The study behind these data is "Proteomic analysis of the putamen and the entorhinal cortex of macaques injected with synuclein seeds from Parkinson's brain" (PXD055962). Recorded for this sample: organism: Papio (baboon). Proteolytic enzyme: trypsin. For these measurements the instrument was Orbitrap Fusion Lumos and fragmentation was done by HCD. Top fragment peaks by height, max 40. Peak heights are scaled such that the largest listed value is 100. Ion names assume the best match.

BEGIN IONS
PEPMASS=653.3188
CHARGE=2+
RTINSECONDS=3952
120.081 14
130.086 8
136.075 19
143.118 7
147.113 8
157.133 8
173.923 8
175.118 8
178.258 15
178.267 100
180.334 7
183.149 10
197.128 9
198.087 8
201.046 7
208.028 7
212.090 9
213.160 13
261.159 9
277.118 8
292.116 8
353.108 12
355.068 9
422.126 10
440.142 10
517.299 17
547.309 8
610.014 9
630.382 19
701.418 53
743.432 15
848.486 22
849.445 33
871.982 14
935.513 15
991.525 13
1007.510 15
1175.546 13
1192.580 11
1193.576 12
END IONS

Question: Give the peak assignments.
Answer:
120.081  immonium F
130.086  y1-NH3
147.113  y1
353.108  b4-H2O
440.142  b5-H2O
517.299  y4
630.382  y5
701.418  y6
848.486  y7
935.513  y8

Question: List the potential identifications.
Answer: (pyro)-QDGSSFALEQLK (almost certain, 99%)

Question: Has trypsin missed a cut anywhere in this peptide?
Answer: None were missed.

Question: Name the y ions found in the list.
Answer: y1, y4, y5, y6, y7 and y8.

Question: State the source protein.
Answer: 3-hydroxyisobutyryl-CoA hydrolase (HIBCH, A0A8I5R046, Papio anubis), residues 286 to 297.

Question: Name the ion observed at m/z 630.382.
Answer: At m/z 630.382: y5, corresponding to the last 5 residues (LEQLK), charge 1+.